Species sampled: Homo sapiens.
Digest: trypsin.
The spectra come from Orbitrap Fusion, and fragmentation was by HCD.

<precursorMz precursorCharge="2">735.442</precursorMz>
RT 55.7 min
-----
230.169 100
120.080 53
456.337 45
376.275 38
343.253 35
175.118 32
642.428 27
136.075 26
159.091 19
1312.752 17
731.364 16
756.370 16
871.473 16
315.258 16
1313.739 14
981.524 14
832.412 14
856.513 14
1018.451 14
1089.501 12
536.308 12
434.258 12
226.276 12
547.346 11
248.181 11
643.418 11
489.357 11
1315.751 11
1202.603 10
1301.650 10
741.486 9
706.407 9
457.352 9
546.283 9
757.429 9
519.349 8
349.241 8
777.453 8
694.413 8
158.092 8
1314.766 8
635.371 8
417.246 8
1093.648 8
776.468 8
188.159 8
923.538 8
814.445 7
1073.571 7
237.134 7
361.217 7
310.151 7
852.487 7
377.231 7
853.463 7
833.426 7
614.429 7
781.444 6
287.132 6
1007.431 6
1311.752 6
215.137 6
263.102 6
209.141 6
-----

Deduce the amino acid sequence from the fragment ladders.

The neutral mass of the precursor (m/z 735.442, 2+) is 1468.869 Da.

y series read C-terminus first; origin at water plus a proton (19.018):
y1 376.275: +357.257 = K(+229.16)
y2 489.357: +113.082 = L/I
y ion 776.468: +287.111 = a mass that would fit T + W
y ion 923.538: +147.070 = F
y ion 1093.648: +170.110 = a mass that would fit A + V, or G + L/I
What is left from the last y ion to MH+: 376.23 = F with the terminal +229.16

b ions read from the N-terminal end; the starting point is a proton (1.007):
b2 434.258: +433.251 = a mass that would fit F + G, after taking off the terminal +229.16
b3 547.346: +113.088 = L/I
b4 694.413: +147.067 = F
b5 781.444: +87.031 = S
b6 852.487: +71.043 = A
b7 981.524: +129.037 = E
(MH+ - H2O) less the final b ion: 470.34 = a mass that would fit K(+229.16) + L/I

b 434.258 plus y 1093.648 differs from the neutral mass plus two protons by 57.02 = G

(tmt)-FGLFSAEIK(tmt) matches; calculated mass 1468.870 Da. The mass differences alone cannot distinguish L from I.

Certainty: confident, 99%
Annotated peaks:
m/z 230.17: cleaved tag
m/z 120.08: immonium F
m/z 376.28: y1
m/z 981.52: b7
m/z 434.26: b2
m/z 547.35: b3
m/z 489.36: y2
m/z 519.35: a3
m/z 349.24: a1
m/z 694.41: b4
m/z 1093.65: y8
m/z 776.47: y5
m/z 923.54: y6
m/z 852.49: b6
m/z 781.44: b5